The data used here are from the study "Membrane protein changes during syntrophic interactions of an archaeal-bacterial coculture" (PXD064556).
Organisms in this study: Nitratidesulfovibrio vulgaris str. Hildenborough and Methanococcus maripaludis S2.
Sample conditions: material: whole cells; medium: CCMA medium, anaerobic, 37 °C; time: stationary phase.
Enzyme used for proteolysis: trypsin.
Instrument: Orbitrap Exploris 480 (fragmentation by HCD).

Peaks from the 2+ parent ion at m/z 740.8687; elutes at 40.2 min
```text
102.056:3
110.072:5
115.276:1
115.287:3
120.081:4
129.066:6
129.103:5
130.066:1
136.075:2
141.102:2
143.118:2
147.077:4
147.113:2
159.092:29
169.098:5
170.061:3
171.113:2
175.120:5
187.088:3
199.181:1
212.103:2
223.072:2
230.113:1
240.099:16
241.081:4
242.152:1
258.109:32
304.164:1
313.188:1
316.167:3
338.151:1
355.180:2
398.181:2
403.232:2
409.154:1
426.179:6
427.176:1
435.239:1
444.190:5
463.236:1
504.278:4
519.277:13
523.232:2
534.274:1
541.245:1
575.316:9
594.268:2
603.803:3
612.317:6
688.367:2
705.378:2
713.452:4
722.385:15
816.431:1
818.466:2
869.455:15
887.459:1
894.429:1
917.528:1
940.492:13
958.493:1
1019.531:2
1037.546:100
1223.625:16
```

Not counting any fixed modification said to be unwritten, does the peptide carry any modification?
No.

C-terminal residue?
R = arginine.

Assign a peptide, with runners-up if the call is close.
EQWPAFFATVER
Posterior probability: 99%

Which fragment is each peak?
ion	m/z
y1	175.120
y2	304.164
y3	403.232
y4	504.278
y5	575.316
y6	722.385
y7	869.455
y8	940.492
y9	1037.546
y9^2	519.277
y10	1223.625
y10^2	612.317
b2	258.109
b3	444.190
b4	541.245
y9-H2O	1019.531
y10-NH3^2	603.803
b2-H2O	240.099
b2-NH3	241.081
b3-H2O	426.179
b4-H2O	523.232
b5-H2O	594.268
a1	102.056
a2	230.113
internal PA-CO	141.102
internal PA	169.098
internal PAF	316.167
internal WPA	355.180
internal PAFF	463.236
internal PAFFA	534.274
imm. F	120.081
imm. W	159.092